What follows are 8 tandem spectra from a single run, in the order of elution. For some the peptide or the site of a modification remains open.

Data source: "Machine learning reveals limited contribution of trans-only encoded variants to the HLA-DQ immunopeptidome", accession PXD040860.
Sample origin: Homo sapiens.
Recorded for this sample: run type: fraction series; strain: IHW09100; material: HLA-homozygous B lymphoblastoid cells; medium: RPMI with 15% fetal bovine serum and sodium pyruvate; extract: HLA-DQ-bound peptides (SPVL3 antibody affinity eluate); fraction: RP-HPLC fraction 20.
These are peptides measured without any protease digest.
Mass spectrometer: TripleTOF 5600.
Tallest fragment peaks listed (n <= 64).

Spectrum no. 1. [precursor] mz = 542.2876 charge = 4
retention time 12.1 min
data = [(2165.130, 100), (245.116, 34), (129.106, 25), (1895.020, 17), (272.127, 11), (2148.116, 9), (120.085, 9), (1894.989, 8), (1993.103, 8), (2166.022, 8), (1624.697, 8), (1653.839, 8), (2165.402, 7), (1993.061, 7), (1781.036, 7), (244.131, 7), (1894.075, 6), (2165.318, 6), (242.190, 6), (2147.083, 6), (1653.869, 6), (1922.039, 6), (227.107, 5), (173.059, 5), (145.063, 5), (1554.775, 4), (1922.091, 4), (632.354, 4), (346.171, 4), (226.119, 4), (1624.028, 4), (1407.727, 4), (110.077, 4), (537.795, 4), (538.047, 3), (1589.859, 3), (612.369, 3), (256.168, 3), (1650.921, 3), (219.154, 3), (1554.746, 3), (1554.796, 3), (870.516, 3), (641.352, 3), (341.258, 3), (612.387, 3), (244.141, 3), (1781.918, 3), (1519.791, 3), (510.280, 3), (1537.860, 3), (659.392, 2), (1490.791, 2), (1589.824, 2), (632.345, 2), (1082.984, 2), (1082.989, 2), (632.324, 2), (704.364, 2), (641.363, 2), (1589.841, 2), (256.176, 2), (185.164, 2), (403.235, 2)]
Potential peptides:
1. DGVIKVFNDM[Oxidation]KVRKSSTPE (prob. 0.99)
PTMs: oxidation on M10; Formula: C93H156N26O31S; Order not fixed by the main ion series: D1-G2, N8-K11, V12-S16, P18-E19
Explained peaks: 245.12 -> y2; 1895.02 -> y16; 272.13 -> b3; 120.09 -> immonium F; 1653.84 -> y14; 244.13 -> a3; 1922.04 -> b17; 227.11 -> y2-H2O; 173.06 -> b2; 145.06 -> a2; 346.17 -> y3; 1407.73 -> y12; 537.80 -> precursor-H2O⁴⁺; 538.05 -> precursor-NH3⁴⁺; 612.37 -> b6; 1554.75 -> y13; 641.35 -> b17³⁺; 341.26 -> int. VIK; 1781.92 -> y15; 1490.79 -> y13-CH4SO; 632.35 -> y16³⁺; 632.32 -> b11²⁺; 704.36 -> y12²⁺; 1589.84 -> y14-CH4SO

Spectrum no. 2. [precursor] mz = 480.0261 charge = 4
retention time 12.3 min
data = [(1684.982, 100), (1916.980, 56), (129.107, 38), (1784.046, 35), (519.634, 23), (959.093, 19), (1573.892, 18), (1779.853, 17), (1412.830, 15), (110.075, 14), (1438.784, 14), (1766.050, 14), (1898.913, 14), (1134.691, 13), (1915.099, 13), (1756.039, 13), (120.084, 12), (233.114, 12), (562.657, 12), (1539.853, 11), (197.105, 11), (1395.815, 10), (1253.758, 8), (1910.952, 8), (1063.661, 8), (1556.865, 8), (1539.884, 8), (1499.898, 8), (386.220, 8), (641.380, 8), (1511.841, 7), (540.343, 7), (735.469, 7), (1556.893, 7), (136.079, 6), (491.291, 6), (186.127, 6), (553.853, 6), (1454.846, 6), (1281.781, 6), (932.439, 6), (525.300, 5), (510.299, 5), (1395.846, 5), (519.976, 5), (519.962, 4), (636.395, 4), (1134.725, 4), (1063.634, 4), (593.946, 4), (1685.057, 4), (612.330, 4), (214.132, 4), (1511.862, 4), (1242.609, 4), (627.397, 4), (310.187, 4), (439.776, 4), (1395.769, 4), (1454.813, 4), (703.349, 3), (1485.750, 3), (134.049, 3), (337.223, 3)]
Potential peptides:
1. GRIGRLVTRAAFNSGKVD (prob. 0.90)
PTMs: none; Formula: C82H141N29O24; Order not fixed by the main ion series: G1-R2, I3-R5, L6-R9, A10-N13
Explained peaks: 1684.98 -> b16; 1784.05 -> b17; 519.63 -> b15³⁺; 1412.83 -> b13; 1766.05 -> b17-H2O; 1134.69 -> b11-NH3; 1756.04 -> a17; 120.08 -> immonium F; 233.11 -> y2; 1539.85 -> b15-NH3; 197.11 -> b2-NH3; 1395.82 -> b13-NH3; 1063.66 -> b10-NH3; 1556.87 -> b15; 1499.90 -> b14; 641.38 -> b12-NH3²⁺; 540.34 -> b5; 735.47 -> b7-NH3; 186.13 -> int. GK; 1281.78 -> b12-NH3; 519.98 -> b15³⁺ iso1; 519.96 -> b15³⁺ iso1; 636.40 -> b6-NH3; 214.13 -> b2; 310.19 -> b3-NH3; 134.05 -> y1; 337.22 -> b9³⁺

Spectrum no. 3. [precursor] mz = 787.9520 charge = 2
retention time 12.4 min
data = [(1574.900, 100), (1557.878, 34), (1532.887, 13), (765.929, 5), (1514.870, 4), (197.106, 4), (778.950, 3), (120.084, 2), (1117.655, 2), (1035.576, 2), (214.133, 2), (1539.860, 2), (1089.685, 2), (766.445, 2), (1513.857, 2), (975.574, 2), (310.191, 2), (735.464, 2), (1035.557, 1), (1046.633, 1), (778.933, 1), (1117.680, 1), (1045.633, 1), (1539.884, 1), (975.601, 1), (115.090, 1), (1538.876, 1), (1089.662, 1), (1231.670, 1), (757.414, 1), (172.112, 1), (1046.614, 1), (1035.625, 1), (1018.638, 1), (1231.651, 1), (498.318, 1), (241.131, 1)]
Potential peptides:
1. GRIGRLVTRAAFNSG (prob. 0.60)
Explained peaks: 1574.90 -> precursor; 197.11 -> b2-NH3; 778.95 -> precursor-H2O²⁺; 214.13 -> b2; 310.19 -> b3-NH3; 735.46 -> b7-NH3; 1035.56 -> y10; 1231.65 -> y12-NH3

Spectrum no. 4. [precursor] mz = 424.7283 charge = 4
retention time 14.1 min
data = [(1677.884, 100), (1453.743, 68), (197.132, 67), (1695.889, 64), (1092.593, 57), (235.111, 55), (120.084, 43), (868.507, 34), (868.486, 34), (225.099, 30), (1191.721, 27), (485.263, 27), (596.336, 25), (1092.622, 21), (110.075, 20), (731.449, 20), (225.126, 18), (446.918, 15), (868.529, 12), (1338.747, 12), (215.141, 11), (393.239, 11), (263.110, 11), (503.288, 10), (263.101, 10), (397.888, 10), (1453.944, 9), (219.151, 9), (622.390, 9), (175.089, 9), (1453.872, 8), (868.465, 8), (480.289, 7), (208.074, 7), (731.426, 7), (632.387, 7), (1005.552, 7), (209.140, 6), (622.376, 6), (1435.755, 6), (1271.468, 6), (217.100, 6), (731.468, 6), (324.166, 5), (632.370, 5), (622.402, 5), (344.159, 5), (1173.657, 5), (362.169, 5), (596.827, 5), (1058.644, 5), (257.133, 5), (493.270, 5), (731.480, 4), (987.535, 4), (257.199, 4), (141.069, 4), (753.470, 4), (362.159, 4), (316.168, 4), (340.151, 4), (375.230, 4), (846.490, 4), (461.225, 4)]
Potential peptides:
1. ELDFVSHHVRTKLD (prob. 0.99)
PTMs: none; Formula: C75H118N22O23; Order not fixed by the main ion series: E1-L2, R10-T11, K12-D14
Explained peaks: 1453.74 -> y12; 1695.89 -> precursor; 1092.59 -> y9; 120.08 -> immonium F; 868.51 -> y7; 485.26 -> y12³⁺; 596.34 -> y10²⁺; 110.08 -> immonium H; 731.45 -> y6; 225.13 -> b2-H2O; 446.92 -> y11³⁺; 1338.75 -> y11; 215.14 -> a2; 393.24 -> int. HVR; 503.29 -> y8²⁺; 397.89 -> y10³⁺; 1005.55 -> y8; 1435.76 -> y12-H2O; 324.17 -> int. VSH; 632.37 -> y5; 1173.66 -> y10-H2O; 362.17 -> int. DFV; 987.54 -> y8-H2O; 362.16 -> int. SHH; 340.15 -> b3-H2O; 375.23 -> y3; 461.23 -> int. VSHH

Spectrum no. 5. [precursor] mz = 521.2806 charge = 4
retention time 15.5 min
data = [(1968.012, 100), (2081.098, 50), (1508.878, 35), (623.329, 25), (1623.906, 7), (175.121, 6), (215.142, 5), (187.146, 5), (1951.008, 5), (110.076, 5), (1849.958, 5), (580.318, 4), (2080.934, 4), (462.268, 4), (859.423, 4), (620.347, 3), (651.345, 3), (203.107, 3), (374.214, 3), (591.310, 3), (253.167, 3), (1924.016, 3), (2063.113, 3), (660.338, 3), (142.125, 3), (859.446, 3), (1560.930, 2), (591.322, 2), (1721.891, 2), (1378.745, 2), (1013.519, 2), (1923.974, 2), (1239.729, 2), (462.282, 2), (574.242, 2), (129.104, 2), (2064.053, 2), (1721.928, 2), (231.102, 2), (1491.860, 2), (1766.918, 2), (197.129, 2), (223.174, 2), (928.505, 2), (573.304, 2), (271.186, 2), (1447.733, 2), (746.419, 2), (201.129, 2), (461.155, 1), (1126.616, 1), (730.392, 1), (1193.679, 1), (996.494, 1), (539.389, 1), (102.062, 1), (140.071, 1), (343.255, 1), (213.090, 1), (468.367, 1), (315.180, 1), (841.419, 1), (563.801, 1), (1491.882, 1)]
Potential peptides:
1. ITEDDLRLIHERESSIR (prob. 0.99)
PTMs: none; Formula: C87H148N28O31; Order not fixed by the main ion series: I1-T2, L6-R7, H10-E11, S14-I16
Explained peaks: 1508.88 -> y12; 623.33 -> y15³⁺; 1623.91 -> y13; 175.12 -> y1; 215.14 -> b2; 187.15 -> a2; 1951.01 -> y16-H2O; 1849.96 -> y15-H2O; 580.32 -> y14³⁺; 462.27 -> y4; 859.42 -> y7-NH3; 620.35 -> y10²⁺; 374.21 -> y6²⁺; 591.31 -> y5; 1721.89 -> y14-NH3; 1378.75 -> y11-NH3; 1013.52 -> y8; 574.24 -> b5; 1491.86 -> y12-NH3; 197.13 -> b2-H2O; 573.30 -> y5-H2O; 271.19 -> y2-NH3; 746.42 -> b12²⁺; 461.16 -> int. TEDD; 1126.62 -> y9; 730.39 -> y6-NH3; 996.49 -> y8-NH3; 563.80 -> y9²⁺

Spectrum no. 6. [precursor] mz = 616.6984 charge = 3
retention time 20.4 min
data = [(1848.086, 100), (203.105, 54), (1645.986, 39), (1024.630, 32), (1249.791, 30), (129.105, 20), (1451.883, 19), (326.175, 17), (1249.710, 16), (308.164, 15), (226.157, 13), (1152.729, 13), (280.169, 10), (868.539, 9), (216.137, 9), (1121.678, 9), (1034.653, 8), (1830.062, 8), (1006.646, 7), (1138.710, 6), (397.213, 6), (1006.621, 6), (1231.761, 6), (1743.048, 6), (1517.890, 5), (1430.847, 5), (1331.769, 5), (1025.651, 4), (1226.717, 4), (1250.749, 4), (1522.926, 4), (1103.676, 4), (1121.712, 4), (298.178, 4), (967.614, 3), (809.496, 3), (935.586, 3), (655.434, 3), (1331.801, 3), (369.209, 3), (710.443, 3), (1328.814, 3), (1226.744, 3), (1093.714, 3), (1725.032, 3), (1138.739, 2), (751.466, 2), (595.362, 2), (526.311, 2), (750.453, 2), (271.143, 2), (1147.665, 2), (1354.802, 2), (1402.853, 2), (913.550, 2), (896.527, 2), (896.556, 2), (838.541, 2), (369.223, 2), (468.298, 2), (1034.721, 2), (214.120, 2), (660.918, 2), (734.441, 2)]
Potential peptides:
1. [Gln->pyro-Glu]-QTLAPKGVNVRIAVSKPS (prob. 0.99)
PTMs: cyclisation to pyroglutamate on the N-terminus; Formula: C82H142N24O24; Order not fixed by the main ion series: Q1-L3, G7-R11, I12-A13
Explained peaks: 1848.09 -> precursor; 203.11 -> y2; 1645.99 -> b16; 1451.88 -> y14; 326.18 -> b3; 308.16 -> b3-H2O; 397.21 -> b4; 1743.05 -> b17; 1517.89 -> b15; 1430.85 -> b14; 1331.77 -> b13; 1226.72 -> y12; 1522.93 -> y15; 298.18 -> a3; 809.50 -> y16-H2O²⁺; 1725.03 -> b17-H2O; 595.36 -> int. PKGVNV; 750.45 -> b15-H2O²⁺; 271.14 -> int. GVN; 1147.67 -> b11; 1354.80 -> y13; 1402.85 -> a14

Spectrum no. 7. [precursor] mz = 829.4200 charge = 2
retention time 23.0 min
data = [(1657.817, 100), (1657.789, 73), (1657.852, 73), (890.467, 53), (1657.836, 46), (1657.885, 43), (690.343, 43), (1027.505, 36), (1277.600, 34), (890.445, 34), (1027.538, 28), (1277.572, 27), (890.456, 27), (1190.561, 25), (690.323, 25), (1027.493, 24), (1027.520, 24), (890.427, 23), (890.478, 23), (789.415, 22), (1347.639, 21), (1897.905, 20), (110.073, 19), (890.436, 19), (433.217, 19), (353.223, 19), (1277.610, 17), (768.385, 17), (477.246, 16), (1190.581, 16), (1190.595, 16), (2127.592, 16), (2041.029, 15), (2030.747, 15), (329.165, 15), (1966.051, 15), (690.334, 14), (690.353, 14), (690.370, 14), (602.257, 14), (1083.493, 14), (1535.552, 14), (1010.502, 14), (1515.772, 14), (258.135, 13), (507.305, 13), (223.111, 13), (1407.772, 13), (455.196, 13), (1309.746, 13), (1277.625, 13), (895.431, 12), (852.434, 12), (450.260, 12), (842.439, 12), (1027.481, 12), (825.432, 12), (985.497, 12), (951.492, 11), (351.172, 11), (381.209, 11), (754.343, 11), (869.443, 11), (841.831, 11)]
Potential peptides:
1. [Gln->pyro-Glu]-QAVVSYHTVAWSNGR (prob. 0.99)
PTMs: cyclisation to pyroglutamate on the N-terminus; Formula: C74H108N22O22; Order not fixed by the main ion series: Q1-V4, A10-W11, S12-R15
Explained peaks: 1657.82 -> precursor; 1027.51 -> y9; 1277.60 -> y11; 890.45 -> y8; 1190.56 -> y10; 789.42 -> y7; 110.07 -> immonium H; 433.22 -> y4; 353.22 -> a4; 768.39 -> b7; 329.17 -> y3-NH3; 690.33 -> y6; 602.26 -> y5-NH3; 1010.50 -> y9-NH3; 951.49 -> b9-NH3; 381.21 -> b4; 869.44 -> b8

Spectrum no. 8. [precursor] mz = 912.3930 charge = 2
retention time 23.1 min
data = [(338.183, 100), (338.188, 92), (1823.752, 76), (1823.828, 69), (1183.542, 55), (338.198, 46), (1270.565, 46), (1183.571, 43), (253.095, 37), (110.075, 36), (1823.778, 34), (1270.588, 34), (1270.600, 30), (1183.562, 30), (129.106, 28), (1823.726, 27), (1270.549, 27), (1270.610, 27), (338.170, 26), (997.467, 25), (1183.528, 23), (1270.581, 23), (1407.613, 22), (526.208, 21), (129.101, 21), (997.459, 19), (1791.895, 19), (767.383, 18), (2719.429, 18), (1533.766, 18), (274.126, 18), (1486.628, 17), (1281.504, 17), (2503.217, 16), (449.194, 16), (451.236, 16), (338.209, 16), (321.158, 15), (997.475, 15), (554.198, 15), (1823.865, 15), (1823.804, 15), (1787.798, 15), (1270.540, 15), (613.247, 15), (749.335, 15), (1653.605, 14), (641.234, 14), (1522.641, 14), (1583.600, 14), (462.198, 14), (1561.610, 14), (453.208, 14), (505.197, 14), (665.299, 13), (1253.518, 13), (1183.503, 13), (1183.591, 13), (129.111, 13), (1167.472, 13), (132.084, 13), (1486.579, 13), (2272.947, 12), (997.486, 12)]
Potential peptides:
1. DWDHSWTEQSVDYR (prob. 0.99)
PTMs: none; Formula: C80H106N22O28; Order not fixed by the main ion series: D1-W2, T7-E8, Q9-V11, Y13-R14
Explained peaks: 338.18 -> y2; 1823.75 -> precursor; 1183.54 -> y9; 1270.57 -> y10; 1407.61 -> y11; 526.21 -> a4; 997.46 -> y8; 767.38 -> y6; 274.13 -> a2; 321.16 -> y2-NH3; 554.20 -> b4; 749.34 -> y6-H2O; 641.23 -> b5; 1522.64 -> y12; 453.21 -> y3; 1253.52 -> y10-NH3; 129.11 -> immonium R; 1167.47 -> b9-H2O; 1486.58 -> b12